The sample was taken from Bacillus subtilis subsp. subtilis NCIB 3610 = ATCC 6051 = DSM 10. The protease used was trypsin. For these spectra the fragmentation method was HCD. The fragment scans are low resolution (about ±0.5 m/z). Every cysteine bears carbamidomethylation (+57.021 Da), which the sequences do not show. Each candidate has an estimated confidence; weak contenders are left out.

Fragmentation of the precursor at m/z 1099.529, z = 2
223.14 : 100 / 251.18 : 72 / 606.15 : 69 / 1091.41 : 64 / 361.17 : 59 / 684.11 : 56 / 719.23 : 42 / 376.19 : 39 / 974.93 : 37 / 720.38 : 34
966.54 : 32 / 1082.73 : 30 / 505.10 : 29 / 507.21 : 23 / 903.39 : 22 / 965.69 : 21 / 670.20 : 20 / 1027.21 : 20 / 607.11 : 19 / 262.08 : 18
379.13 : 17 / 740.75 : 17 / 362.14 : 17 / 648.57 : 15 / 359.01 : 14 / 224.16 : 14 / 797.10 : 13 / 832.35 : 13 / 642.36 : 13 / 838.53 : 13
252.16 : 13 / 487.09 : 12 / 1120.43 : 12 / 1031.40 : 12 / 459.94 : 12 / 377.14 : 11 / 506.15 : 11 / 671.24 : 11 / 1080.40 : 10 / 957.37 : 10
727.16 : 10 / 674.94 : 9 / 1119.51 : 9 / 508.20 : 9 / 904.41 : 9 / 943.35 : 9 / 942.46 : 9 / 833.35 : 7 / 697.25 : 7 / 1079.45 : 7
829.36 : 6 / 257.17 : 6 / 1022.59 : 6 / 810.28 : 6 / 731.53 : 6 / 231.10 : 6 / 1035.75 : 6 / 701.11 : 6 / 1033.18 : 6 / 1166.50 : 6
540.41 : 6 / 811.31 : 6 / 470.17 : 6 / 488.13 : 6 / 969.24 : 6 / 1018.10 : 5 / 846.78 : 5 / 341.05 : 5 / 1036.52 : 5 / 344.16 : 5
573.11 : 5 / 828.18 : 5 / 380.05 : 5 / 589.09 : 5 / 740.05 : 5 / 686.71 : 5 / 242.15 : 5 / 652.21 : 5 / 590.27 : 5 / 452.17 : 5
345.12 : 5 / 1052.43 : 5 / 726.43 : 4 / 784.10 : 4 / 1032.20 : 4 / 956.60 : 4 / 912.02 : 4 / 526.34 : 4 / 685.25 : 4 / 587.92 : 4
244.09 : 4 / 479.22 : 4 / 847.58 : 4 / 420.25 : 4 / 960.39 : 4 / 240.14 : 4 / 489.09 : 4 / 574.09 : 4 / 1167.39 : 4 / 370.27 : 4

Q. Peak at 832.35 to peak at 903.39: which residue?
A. The match is alanine (A): gap 71.04, residue mass 71.04.

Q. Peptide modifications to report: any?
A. No reportable modification.

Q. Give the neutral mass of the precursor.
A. Evaluating 2 × (m/z − 1.00728) gives 2197.043 Da.

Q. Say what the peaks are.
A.
mz,ion
262.08,y2
376.19,y3
505.10,y4
606.15,y5
719.23,y6
832.35,y7
903.39,y8
1119.51,y10
974.93,y17++
1031.40,y18++
251.18,b2
379.13,b3
507.21,b4
670.20,b5
727.16,b6
942.46,b8
1079.45,b9
1166.50,b10
244.09,y2-H2O
359.01,y3-NH3
487.09,y4-H2O
361.17,b3-H2O
652.21,b5-H2O
810.28,b7-H2O
223.14,a2
479.22,a4
642.36,a5
1091.41,parent-NH3++
377.14,y3 isotope
380.05,b3 isotope
506.15,y4 isotope
508.20,b4 isotope
607.11,y5 isotope
671.24,b5 isotope
833.35,y7 isotope
904.41,y8 isotope
1167.39,b10 isotope

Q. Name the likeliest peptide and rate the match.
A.
#1 HIQQYGTNHSEAILTENDK (confidence 99%)

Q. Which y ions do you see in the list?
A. y2, y3, y4, y5, y6, y7, y8, y10, y17 and y18.

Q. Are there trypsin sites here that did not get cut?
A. The peptide contains none.